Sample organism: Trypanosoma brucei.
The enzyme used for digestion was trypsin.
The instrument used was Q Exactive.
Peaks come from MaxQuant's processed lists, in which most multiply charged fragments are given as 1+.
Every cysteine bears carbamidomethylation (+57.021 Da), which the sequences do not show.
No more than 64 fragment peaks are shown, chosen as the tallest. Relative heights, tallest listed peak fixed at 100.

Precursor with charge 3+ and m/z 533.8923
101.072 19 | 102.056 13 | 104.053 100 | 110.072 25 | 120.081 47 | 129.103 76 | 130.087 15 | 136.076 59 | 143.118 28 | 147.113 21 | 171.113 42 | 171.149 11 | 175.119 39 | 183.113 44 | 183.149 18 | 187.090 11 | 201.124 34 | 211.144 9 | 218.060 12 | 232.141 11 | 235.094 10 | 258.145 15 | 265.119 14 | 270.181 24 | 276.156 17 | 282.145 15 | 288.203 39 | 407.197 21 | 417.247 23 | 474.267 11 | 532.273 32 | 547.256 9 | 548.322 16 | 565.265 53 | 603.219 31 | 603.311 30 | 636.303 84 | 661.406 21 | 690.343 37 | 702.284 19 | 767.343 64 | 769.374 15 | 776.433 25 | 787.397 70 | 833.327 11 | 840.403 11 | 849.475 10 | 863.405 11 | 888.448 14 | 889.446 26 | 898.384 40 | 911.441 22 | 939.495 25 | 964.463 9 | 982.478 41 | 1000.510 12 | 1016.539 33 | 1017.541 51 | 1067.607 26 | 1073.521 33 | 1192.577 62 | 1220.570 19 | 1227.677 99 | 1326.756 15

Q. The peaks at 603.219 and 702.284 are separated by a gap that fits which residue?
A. That is a gap of 99.065, so it matches valine (V) (residue mass 99.068).

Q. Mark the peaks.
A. 147.113: y1 | 276.156: y2 | 407.197: y3 | 565.265: y5 | 636.303: y6 | 767.343: y7 | 898.384: y8 | 218.060: b2 | 603.219: b6 | 702.284: b7 | 833.327: b8 | 129.103: y1-H2O | 130.087: y1-NH3 | 258.145: y2-H2O | 547.256: y5-H2O | 101.072: imm Q | 102.056: imm E | 104.053: imm M

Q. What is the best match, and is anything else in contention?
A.
#1 GCQADAVMMAGTMEK - 0.99

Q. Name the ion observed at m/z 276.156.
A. Identity of m/z 276.156: y2 - the last 2 residues (EK), charge 1+.

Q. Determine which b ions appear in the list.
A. b2, b6, b7 and b8.

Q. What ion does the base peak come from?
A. That peak, m/z 104.053, is imm M: the immonium ion of methionine.